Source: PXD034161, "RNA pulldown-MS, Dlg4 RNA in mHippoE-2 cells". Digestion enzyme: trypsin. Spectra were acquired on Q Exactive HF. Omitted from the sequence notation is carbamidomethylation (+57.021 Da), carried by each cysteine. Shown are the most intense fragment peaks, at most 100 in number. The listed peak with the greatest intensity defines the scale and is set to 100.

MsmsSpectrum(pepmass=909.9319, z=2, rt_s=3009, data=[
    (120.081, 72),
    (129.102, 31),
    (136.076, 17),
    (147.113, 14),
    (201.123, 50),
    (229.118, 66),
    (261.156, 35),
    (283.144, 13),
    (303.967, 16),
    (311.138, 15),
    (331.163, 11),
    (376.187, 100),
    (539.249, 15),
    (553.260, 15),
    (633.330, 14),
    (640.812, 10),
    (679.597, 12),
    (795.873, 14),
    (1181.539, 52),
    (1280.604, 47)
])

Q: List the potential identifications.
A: DIFYVENQKEYENK
Confidence: very high, 99%
Next best: none

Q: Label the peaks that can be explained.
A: 147.113 = y1, 261.156 = y2, 553.260 = y4, 1181.539 = y9, 1280.604 = y10, 640.812 = y10++, 795.873 = y12++, 229.118 = b2, 376.187 = b3, 539.249 = b4, 129.102 = y1-H2O, 201.123 = a2, 283.144 = int. FY-CO, 311.138 = int. FY, 120.081 = imm. F, 136.076 = imm. Y

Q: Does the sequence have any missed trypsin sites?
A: The sequence shows 1: after K9.

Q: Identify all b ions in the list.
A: b2, b3 and b4.